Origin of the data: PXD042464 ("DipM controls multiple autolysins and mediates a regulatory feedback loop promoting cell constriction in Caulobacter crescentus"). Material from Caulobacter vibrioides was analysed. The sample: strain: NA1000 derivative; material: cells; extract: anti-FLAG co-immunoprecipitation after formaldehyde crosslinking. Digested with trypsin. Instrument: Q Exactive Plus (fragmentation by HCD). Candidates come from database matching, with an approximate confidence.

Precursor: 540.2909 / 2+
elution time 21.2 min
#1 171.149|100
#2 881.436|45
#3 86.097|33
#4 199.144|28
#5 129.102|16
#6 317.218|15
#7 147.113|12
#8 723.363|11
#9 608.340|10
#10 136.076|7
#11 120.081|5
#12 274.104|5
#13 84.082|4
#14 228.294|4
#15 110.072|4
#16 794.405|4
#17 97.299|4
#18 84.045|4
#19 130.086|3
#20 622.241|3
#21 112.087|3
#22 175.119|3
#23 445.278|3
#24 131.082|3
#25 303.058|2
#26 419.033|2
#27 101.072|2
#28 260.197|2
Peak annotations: [(147.113, "y1"), (260.197, "y2"), (317.218, "y3"), (445.278, "y4"), (608.340, "y5"), (723.363, "y6"), (794.405, "y7"), (881.436, "y8"), (199.144, "b2"), (129.102, "y1-H2O"), (130.086, "y1-NH3"), (171.149, "a2"), (274.104, "internal SAD"), (84.045, "immonium Q-NH3"), (84.082, "immonium K-NH3"), (86.097, "immonium L/I"), (101.072, "immonium Q"), (136.076, "immonium Y")]
Possible sequences:
1. VVSADYQGLK: 99%
Modifications: none
Calculated monoisotopic mass: 1078.5659 Da
Precursor error: +1.3 ppm
Intensity explained: 90%
From protein: aminomethyltransferase (gcvT, A0A0H3CD57)
Location: 79-88
Organism: Caulobacter vibrioides
Observed mass: 1078.567 Da